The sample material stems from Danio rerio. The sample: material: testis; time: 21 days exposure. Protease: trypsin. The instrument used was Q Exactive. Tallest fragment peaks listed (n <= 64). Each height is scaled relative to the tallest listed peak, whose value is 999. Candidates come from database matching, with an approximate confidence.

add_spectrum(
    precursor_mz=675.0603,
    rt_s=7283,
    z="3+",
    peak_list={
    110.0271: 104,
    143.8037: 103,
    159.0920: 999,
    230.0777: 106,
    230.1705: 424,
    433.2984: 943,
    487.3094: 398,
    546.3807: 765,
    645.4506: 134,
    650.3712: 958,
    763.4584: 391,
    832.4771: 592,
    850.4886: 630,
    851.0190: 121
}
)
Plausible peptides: {"(+229.16)-VSAYISWINDVIGK(+229.16)": "90%"}
Modifications: a TMT 6/10/11-plex tag on the N-terminus and a TMT 6/10/11-plex tag on K14
Precursor mass error: +1.7 ppm
Intensity explained: 95%
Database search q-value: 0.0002
Protein: pancreatic elastase (cela1.3, Q6DGW4)
Location: 254-267
Measured neutral mass: 2022.159 Da
Fragment assignments:
433.30  y2
546.38  y3
645.45  y4
487.31  b3
650.37  b4
763.46  b5
850.49  b6
832.48  b6-H2O
230.08  int. ND
159.09  imm W
230.17  tag ion